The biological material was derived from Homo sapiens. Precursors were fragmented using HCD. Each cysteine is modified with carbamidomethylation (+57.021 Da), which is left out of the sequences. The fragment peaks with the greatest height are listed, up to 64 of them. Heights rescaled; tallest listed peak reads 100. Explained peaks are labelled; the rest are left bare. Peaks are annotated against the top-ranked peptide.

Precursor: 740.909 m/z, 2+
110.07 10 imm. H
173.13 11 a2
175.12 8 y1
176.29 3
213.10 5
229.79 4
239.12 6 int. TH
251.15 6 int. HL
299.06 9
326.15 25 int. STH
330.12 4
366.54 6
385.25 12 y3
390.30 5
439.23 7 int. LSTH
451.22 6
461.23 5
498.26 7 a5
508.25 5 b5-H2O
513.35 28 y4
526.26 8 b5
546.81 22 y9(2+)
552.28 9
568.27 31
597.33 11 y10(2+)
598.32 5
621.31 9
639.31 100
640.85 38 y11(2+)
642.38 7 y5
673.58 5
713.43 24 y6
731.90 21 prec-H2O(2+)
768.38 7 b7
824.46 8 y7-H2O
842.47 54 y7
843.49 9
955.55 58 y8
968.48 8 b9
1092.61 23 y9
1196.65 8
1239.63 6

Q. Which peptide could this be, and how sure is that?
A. SLSTHLEAEKPLR, secure

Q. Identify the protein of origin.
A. bMERB domain-containing protein 1 (BMERB1, Q96MC5), residues 6 to 18.